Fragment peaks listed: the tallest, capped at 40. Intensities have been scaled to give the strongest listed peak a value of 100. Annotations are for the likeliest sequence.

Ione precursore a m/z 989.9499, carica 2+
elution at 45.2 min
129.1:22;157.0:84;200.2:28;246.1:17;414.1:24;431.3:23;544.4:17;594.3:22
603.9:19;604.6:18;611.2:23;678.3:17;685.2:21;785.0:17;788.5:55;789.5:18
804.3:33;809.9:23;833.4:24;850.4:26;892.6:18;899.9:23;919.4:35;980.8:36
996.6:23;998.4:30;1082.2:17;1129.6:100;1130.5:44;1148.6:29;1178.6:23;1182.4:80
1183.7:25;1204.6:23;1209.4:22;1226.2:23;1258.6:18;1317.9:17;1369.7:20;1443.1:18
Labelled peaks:
- y1-H2O, 129.1
- b2, 246.1
- b4-NH3, 414.1
- b4, 431.3
- b5, 594.3
- y5, 604.6
- y7, 804.3
- b7-NH3, 833.4
- b7, 850.4
- y8, 919.4
- precursor-H2O²⁺, 980.8
- y10, 1129.6
- y10 M+1, 1130.5
Best candidate: MNGQYQQPLDSLNNDNK
Probability: 0.90
Modified residues: none
Elemental formula: C81H127N25O31S
Precursor error: +0.1 ppm
Bonds covered: 7 of 16
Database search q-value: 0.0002
Taxon: Mus musculus
Order taken from the database: M1-N2, G3-Q4, P8-L9, S11-L12, N13-K17

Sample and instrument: Species of origin: Mus musculus. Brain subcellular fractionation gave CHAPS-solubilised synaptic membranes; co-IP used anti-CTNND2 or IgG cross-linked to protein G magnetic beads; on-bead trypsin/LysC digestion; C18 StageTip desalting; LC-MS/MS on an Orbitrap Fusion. Experimental condition: strain: Swiss; material: brain synaptic membrane fraction; time: postnatal day 15. The sample was digested using trypsin. The spectra come from Orbitrap Fusion, and fragmentation was by HCD. Fragment tolerance: 0.5 m/z.